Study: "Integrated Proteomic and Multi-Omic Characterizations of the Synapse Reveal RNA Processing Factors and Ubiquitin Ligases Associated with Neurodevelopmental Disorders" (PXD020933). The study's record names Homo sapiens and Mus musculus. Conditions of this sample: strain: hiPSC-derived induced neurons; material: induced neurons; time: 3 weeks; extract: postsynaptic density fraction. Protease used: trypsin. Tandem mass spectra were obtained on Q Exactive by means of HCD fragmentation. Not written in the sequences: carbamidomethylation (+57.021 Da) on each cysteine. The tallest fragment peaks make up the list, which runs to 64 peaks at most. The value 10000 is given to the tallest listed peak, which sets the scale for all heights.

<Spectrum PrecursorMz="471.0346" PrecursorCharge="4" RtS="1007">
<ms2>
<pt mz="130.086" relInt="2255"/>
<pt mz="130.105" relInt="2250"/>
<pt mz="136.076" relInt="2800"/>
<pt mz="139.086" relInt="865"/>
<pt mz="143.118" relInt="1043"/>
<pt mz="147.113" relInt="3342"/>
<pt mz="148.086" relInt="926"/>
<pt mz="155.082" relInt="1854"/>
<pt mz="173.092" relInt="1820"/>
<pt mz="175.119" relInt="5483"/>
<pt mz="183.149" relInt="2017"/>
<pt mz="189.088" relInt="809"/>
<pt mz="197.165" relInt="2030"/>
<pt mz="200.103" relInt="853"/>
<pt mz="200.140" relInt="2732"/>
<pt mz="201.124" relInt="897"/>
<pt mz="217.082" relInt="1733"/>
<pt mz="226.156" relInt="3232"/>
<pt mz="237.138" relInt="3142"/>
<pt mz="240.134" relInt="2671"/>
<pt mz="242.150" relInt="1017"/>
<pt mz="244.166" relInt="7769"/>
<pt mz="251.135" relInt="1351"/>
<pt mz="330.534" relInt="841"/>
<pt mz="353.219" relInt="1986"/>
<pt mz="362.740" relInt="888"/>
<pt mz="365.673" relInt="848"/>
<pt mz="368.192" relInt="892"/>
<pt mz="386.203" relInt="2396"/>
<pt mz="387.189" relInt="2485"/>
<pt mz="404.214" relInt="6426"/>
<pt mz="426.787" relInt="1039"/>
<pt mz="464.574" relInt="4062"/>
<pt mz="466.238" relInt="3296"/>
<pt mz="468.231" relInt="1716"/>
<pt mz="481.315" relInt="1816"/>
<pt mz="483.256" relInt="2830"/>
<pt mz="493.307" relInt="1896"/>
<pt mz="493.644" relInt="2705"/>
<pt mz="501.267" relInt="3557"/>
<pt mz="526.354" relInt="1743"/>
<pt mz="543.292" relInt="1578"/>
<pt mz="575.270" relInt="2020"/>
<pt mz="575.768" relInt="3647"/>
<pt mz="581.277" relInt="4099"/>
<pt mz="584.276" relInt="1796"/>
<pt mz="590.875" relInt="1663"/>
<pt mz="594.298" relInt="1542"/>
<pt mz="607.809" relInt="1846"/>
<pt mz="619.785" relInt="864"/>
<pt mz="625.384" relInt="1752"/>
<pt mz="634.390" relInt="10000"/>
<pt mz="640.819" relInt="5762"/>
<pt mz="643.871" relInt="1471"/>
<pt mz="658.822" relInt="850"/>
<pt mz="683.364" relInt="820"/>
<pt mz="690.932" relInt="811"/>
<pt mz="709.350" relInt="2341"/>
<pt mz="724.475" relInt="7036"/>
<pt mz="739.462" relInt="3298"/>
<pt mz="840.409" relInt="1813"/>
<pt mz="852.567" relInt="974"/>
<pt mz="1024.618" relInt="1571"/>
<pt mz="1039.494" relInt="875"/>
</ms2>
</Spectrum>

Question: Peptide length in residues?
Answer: It has 18 residues.

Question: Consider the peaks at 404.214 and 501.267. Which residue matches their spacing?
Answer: Measured gap 97.053 versus residue mass 97.053: a match to proline (P).

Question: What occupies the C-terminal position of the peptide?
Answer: Lysine, written K.

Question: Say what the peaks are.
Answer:
mz,ion
130.086,y1-NH3
147.113,y1
189.088,int ST
200.140,int AK
201.124,int LS
217.082,int SE
226.156,y2-H2O
240.134,int PAA
244.166,y2
251.135,b5++
353.219,int PAAL
362.740,y7++
386.203,b4-H2O
387.189,b4-NH3
404.214,b4
426.787,y8++
481.315,int PAALK
483.256,b5-H2O
493.307,y14+++
493.644,y14+++ isotope
501.267,b5
526.354,y10++
590.875,y11++
625.384,y12-H2O++
634.390,y12++
690.932,y13++
724.475,y7
739.462,y14++
852.567,y8

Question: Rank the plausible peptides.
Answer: KSSTPLSEAKKPAALKPK
Certainty: 0.99

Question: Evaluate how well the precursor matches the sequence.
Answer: The m/z calculates to 471.0347, so the error is -0.1 ppm.

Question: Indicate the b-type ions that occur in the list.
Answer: b4 and b5.

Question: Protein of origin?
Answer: Microtubule-associated protein 1B (MAP1B, P46821, Homo sapiens), residues 741 to 758.

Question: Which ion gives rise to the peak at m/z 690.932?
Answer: m/z 690.932 is identified as y13++, representing the last 13 residues (LSEAKKPAALKPK), charge 2+.